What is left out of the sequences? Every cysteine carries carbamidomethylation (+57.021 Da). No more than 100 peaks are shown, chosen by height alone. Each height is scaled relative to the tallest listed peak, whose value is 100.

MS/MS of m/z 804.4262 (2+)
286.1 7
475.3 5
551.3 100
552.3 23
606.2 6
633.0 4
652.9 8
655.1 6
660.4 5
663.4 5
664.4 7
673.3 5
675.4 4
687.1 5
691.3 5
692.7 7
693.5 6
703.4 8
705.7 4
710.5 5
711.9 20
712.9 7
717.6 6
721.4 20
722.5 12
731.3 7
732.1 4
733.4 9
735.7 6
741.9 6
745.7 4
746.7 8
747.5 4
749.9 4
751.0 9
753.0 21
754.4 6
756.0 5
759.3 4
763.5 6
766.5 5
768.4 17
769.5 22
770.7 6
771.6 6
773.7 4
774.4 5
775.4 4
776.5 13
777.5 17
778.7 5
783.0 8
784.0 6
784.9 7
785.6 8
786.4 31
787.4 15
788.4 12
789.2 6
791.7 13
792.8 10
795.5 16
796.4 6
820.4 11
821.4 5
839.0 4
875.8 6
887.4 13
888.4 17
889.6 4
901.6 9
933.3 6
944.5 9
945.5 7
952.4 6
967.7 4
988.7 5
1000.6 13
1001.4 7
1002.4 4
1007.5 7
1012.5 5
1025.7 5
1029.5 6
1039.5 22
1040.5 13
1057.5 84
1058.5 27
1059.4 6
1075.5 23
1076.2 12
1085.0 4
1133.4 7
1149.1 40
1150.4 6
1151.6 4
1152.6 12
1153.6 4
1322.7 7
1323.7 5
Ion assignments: 551.3 is b6-18; 552.3 is b6-18 isotope; 1039.5 is y10; 795.5 is parent-18^2+; 887.4 is a9; 1040.5 is y10 isotope; 1152.6 is y11; 952.4 is y9; 475.3 is y5; 675.4 is y7-18; 1153.6 is y11 isotope
Best match: GIGEVLSMQFASLGAK
Assignment confidence: confident
Mods: none | Elemental formula: C71H118N18O22S | Explained intensity: 21% | Backbone bonds with an ion: 4 of 15 | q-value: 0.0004 | Order not fixed by the main ion series: G1-V5, M8-A11, S12-K16

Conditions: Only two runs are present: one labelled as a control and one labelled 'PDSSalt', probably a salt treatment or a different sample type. The peptides come from proteins digested with trypsin. Fragmentation: CID. Fragment masses are of low resolution, good to about 0.5 m/z.